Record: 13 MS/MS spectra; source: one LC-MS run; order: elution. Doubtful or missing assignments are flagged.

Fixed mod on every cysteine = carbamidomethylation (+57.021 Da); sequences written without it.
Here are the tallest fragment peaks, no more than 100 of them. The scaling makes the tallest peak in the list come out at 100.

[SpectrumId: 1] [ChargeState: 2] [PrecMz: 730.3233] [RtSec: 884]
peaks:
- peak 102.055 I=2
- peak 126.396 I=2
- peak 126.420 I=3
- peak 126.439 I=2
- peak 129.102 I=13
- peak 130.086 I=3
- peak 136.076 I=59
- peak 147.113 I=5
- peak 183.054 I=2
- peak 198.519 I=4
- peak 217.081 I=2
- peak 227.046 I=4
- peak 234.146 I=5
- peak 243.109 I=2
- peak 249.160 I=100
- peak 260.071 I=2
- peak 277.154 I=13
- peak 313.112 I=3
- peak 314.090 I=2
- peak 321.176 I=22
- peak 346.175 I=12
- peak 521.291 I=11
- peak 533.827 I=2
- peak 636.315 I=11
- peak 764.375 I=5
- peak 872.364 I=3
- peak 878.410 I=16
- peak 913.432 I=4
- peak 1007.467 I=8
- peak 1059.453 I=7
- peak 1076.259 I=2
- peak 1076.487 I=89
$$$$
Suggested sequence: no peptide assigned

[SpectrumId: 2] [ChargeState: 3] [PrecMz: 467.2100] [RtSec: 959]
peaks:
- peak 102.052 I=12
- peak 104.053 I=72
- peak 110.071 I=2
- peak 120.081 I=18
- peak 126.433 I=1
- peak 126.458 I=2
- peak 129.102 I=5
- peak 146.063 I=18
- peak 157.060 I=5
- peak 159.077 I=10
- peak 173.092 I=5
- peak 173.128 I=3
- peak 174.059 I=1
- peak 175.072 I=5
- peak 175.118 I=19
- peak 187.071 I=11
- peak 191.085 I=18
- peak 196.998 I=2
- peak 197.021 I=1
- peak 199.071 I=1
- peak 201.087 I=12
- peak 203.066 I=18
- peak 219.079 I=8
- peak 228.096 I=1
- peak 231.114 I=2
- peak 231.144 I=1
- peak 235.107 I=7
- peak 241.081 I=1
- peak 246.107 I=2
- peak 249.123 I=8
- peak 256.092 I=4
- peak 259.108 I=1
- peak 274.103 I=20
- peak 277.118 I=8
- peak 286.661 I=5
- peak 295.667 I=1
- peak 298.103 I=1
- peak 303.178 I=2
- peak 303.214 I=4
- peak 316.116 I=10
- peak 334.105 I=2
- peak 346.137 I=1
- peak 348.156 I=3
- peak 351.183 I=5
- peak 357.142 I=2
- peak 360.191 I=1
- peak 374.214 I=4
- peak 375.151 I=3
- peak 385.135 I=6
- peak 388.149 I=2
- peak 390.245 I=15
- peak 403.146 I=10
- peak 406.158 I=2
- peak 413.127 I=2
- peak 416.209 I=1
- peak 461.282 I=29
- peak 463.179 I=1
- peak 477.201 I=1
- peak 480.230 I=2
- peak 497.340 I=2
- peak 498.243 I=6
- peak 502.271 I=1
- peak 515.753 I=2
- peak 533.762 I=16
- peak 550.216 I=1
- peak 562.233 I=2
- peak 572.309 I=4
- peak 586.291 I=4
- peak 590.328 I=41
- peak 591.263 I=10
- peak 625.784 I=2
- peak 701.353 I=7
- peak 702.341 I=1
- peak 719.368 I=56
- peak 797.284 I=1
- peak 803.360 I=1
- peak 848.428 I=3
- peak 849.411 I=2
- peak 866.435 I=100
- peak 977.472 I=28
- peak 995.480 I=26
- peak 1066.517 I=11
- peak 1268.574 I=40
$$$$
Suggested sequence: no reliable match

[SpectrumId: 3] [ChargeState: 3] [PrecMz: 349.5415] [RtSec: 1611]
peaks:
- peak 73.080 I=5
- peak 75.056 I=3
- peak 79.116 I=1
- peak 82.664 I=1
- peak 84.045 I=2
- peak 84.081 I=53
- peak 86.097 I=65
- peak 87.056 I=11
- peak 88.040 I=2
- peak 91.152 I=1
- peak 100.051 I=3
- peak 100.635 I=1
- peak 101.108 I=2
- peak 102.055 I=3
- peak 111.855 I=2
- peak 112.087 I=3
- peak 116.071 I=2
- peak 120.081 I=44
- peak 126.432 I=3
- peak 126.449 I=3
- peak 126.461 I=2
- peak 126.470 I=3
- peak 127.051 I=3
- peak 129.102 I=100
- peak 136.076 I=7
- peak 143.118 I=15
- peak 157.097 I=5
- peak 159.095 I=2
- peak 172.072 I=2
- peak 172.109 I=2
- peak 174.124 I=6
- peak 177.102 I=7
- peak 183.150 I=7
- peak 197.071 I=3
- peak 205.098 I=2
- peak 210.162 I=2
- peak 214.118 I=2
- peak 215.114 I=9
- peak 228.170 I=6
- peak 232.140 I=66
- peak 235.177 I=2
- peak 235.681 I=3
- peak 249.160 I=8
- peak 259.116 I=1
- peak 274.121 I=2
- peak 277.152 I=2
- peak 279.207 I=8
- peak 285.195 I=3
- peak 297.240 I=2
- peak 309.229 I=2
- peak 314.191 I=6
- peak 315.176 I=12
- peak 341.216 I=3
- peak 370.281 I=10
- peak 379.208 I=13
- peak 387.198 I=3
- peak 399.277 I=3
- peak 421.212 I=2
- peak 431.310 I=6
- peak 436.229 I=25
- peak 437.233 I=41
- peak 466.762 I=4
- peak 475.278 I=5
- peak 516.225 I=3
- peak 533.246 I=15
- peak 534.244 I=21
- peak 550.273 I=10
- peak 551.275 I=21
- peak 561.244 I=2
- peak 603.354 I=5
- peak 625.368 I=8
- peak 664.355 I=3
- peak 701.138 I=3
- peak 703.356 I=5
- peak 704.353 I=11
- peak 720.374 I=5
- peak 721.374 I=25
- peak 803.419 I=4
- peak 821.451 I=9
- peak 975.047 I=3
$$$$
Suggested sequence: unknown

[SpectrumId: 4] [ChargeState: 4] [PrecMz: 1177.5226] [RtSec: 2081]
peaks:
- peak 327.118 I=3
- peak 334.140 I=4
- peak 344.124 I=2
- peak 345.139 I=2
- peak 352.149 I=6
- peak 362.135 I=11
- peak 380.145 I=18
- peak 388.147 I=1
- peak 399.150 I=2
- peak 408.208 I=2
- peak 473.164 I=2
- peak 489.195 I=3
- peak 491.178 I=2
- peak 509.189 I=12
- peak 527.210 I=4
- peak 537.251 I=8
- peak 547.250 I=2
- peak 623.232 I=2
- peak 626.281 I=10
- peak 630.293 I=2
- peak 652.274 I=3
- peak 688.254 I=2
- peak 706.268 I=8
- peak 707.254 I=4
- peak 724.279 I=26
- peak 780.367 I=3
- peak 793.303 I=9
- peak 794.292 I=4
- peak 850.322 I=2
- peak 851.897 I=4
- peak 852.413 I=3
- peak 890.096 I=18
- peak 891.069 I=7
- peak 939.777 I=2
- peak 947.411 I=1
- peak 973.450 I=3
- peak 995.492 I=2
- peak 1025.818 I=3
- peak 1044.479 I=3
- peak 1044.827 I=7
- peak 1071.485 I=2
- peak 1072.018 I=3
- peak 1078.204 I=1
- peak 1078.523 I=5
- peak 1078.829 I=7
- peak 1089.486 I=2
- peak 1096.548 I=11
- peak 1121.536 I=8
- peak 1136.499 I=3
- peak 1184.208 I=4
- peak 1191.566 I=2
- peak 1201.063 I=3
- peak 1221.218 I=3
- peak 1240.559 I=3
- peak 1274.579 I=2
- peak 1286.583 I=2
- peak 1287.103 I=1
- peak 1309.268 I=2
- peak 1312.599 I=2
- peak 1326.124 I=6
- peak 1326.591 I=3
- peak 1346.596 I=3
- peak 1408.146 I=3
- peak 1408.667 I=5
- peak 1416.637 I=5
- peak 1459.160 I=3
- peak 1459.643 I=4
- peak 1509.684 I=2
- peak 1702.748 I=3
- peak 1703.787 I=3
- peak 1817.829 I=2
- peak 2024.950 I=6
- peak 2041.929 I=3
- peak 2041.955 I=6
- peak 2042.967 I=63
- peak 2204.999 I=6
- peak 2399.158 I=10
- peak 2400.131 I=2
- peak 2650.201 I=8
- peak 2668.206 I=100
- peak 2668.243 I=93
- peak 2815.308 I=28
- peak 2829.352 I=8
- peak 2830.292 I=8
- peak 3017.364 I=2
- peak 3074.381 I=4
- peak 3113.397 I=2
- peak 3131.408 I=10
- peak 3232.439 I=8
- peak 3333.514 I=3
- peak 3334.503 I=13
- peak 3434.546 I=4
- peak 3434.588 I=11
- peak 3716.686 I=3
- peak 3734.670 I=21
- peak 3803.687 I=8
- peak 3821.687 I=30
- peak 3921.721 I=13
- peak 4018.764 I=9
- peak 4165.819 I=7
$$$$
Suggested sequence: unidentified

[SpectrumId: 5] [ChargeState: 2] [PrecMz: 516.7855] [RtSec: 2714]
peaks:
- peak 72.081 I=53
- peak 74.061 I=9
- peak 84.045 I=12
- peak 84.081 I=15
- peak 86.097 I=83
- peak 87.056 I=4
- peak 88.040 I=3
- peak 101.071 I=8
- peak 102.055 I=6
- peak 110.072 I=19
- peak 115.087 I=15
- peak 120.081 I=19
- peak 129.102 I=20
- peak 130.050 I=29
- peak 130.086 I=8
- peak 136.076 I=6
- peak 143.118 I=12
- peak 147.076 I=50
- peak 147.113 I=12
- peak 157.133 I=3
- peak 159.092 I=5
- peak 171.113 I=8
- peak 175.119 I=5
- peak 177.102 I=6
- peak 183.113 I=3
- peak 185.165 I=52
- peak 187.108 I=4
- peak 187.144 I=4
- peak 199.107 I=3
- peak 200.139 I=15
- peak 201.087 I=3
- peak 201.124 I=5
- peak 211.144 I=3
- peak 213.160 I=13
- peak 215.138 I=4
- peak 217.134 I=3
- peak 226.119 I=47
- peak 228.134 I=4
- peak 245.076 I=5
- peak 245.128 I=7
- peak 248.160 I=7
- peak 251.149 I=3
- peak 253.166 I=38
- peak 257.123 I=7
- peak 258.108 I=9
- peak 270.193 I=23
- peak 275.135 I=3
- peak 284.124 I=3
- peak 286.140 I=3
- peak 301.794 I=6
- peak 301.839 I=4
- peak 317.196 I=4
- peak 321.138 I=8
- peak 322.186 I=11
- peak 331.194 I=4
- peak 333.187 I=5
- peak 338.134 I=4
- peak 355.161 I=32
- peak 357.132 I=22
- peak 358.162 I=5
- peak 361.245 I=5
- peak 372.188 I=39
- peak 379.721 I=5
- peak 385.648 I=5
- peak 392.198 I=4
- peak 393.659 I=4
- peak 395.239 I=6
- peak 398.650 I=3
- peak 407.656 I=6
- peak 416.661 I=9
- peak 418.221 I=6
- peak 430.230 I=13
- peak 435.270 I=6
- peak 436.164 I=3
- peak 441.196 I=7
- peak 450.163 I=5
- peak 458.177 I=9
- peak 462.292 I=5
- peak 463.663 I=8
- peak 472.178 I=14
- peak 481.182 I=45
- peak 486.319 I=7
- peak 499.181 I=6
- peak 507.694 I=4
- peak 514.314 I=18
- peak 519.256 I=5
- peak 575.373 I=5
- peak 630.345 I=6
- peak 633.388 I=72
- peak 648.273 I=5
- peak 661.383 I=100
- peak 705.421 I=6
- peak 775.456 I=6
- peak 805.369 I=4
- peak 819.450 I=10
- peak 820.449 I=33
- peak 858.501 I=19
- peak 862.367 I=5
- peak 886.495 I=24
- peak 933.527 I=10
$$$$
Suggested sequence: no peptide assigned

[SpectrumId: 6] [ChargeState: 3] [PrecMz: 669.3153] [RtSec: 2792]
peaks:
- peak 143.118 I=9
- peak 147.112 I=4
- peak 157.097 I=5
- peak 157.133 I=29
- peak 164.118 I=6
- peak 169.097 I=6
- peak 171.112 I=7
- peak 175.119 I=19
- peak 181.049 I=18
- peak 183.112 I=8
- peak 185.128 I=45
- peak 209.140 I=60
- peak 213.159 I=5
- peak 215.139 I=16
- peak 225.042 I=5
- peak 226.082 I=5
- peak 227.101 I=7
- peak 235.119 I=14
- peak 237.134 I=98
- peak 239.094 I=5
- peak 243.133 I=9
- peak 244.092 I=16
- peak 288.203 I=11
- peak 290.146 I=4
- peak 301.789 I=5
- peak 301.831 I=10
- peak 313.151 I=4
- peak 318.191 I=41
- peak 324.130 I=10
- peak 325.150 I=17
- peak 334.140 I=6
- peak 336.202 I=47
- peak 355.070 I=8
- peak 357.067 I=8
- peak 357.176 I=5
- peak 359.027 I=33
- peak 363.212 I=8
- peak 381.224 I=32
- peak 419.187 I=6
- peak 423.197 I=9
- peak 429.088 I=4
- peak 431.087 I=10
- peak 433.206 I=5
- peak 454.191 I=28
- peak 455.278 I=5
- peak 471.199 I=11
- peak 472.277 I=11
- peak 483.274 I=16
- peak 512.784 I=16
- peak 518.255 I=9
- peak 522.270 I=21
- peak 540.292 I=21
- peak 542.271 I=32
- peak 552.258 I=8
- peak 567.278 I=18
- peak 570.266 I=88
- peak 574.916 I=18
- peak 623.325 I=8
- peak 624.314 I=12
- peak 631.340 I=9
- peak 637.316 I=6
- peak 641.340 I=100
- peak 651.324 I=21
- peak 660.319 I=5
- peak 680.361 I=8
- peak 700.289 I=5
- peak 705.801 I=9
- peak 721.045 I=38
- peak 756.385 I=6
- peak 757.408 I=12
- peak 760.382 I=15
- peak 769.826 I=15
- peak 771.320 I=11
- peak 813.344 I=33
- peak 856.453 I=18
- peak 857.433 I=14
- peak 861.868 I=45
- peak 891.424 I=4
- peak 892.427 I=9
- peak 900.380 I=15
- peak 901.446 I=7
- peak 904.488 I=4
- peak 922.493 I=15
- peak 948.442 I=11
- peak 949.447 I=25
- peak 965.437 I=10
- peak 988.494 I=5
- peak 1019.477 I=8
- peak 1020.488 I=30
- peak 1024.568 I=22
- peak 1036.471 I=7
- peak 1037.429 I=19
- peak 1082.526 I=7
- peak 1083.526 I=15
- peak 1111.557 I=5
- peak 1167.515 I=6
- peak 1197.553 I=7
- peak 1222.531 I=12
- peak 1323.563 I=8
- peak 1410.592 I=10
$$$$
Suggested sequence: not identified

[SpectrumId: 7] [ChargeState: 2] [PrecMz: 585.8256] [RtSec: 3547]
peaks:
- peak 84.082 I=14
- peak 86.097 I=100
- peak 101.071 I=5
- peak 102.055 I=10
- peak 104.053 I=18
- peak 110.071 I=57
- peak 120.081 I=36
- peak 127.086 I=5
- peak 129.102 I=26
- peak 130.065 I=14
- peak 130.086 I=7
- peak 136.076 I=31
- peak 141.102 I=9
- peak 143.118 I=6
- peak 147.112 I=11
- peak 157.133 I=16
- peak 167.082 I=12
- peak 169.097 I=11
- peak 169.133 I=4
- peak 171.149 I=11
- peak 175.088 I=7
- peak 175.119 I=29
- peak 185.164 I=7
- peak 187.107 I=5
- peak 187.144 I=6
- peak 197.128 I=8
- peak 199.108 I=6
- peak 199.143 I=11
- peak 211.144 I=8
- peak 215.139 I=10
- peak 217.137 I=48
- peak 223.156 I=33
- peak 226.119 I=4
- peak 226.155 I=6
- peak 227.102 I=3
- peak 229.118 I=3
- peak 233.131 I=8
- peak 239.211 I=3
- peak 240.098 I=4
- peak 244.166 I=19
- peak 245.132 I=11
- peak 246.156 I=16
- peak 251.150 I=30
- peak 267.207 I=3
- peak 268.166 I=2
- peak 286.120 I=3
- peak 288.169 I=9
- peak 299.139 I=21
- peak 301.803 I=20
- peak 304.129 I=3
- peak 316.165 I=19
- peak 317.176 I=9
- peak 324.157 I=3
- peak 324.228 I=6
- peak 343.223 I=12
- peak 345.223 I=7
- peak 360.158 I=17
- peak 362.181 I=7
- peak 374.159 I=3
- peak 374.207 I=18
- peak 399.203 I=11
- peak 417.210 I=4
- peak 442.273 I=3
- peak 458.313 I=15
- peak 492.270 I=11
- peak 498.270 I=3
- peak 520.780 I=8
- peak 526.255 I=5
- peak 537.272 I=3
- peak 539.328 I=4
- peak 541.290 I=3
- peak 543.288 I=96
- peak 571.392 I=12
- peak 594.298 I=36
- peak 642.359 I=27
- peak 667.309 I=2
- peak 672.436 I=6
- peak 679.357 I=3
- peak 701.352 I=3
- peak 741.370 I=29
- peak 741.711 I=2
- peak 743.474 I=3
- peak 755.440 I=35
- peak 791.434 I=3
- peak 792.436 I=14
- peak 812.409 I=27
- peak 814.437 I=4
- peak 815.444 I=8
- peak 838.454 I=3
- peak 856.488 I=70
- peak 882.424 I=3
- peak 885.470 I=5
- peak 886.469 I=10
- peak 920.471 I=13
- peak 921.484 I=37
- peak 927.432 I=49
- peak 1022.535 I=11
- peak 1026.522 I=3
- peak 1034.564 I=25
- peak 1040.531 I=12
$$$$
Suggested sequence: unknown

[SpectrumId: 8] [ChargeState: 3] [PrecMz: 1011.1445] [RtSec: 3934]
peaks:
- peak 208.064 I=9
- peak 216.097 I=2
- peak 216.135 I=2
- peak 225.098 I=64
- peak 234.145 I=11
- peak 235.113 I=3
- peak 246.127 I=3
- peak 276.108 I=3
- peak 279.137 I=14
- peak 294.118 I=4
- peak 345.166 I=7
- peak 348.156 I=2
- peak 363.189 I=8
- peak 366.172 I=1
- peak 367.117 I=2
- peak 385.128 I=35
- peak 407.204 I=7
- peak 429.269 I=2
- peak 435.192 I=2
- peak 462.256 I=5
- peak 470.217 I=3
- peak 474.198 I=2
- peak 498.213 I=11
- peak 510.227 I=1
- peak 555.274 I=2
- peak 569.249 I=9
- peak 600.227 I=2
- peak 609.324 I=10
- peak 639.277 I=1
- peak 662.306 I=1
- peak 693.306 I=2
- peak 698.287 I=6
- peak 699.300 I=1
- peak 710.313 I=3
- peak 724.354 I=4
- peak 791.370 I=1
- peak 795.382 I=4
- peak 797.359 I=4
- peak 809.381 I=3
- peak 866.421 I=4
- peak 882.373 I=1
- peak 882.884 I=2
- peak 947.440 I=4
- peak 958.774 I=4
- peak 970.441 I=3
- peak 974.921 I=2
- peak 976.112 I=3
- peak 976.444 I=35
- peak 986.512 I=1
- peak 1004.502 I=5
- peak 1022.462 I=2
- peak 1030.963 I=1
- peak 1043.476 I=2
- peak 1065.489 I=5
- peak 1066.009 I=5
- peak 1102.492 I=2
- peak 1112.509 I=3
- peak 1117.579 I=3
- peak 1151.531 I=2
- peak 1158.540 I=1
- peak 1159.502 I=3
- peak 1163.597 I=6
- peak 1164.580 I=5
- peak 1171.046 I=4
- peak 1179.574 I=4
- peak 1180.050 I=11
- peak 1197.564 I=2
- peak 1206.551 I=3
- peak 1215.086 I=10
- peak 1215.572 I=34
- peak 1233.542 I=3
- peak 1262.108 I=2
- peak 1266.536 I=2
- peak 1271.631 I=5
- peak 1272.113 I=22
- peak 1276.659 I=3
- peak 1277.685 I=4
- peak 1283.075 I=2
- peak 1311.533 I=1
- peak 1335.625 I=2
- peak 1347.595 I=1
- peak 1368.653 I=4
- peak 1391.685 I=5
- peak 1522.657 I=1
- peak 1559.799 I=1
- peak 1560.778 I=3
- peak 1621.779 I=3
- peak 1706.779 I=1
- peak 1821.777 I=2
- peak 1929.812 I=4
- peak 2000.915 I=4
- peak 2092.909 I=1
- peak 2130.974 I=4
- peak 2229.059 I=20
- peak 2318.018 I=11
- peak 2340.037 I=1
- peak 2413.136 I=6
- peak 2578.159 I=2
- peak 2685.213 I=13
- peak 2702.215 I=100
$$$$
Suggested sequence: no peptide assigned

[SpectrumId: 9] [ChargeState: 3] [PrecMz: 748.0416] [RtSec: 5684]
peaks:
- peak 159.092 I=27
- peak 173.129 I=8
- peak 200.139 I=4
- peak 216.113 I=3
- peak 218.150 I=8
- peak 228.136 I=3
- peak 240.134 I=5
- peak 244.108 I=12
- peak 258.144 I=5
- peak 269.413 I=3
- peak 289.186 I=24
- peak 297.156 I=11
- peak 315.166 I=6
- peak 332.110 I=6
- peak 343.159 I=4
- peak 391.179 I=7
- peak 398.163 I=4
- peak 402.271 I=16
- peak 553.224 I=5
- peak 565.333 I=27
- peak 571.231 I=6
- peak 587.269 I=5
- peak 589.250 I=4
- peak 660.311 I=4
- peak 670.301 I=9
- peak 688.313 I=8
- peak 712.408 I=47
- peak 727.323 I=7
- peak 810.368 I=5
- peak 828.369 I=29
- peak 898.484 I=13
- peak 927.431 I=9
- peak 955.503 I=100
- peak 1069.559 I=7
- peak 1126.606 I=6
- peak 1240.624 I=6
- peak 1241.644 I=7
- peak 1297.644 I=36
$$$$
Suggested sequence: unknown

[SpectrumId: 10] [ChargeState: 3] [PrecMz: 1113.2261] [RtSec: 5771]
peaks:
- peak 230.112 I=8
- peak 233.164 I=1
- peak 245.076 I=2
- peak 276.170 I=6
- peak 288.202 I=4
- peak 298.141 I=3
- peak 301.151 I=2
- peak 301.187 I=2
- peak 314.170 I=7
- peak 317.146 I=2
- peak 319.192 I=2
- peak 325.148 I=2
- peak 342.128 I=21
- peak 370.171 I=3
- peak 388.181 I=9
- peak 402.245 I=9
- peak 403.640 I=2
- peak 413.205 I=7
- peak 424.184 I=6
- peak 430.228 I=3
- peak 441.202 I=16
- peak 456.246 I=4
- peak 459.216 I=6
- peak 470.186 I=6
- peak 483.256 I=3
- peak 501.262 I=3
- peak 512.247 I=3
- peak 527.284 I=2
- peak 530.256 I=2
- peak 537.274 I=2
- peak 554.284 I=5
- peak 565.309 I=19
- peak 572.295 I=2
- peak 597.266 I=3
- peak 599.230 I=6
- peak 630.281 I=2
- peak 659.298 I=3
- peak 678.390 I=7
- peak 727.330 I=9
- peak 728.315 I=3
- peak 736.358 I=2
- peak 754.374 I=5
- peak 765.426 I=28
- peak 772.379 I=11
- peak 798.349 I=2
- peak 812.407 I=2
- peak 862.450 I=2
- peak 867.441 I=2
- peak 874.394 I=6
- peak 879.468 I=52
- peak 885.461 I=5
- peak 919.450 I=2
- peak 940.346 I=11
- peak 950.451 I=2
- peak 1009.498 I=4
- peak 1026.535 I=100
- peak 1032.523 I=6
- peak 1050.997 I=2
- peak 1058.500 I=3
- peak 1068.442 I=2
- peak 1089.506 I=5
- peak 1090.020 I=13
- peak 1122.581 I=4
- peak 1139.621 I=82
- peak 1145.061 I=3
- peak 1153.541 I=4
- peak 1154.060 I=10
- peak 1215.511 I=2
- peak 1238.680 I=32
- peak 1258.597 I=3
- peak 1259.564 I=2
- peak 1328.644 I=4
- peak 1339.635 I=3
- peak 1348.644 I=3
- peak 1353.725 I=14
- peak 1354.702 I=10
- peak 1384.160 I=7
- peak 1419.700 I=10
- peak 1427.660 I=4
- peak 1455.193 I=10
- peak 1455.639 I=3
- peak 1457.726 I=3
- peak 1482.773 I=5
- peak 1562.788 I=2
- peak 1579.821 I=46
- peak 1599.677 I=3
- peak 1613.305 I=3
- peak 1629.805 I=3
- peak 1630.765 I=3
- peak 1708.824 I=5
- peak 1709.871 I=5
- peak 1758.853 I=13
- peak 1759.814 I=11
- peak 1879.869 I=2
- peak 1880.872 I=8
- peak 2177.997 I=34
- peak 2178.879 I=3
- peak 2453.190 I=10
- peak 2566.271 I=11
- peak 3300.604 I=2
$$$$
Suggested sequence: no peptide assigned

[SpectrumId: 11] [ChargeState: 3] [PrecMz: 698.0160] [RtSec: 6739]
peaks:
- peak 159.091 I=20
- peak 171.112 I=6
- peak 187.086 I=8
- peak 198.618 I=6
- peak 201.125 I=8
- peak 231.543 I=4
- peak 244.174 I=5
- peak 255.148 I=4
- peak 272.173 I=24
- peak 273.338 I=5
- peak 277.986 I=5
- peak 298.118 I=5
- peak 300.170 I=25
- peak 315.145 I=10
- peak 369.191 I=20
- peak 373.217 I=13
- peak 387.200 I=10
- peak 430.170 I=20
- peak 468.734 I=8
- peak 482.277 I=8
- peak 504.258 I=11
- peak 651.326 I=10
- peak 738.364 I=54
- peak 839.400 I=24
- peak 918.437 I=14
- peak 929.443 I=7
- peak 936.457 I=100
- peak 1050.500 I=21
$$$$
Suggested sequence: no reliable match

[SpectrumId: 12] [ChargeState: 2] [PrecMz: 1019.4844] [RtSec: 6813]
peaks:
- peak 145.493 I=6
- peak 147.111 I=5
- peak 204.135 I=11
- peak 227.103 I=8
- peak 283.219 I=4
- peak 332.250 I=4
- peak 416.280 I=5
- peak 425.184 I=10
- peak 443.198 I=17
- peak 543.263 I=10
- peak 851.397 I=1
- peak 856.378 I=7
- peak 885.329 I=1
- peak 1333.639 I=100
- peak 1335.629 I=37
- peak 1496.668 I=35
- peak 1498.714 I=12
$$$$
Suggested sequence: none found

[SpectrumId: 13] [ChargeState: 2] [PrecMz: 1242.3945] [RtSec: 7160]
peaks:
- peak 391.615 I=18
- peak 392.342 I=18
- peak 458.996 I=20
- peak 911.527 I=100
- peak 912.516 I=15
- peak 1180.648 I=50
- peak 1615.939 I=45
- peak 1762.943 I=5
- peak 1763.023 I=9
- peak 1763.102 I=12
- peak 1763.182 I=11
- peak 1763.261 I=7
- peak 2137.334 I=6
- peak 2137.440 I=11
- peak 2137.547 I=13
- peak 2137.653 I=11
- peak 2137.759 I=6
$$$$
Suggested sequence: unassigned

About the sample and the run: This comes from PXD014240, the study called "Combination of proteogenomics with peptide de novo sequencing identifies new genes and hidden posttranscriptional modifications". In terms of species, the sample is from Sordaria macrospora. Experimental condition: strain: R19027 (wild type); genotype: wild type; genome: PRJNA391581; material: mycelium; time: 7 days; medium: BMM liquid medium; method: trypsin digestion, pH 8. The protein sample was treated with trypsin for digestion.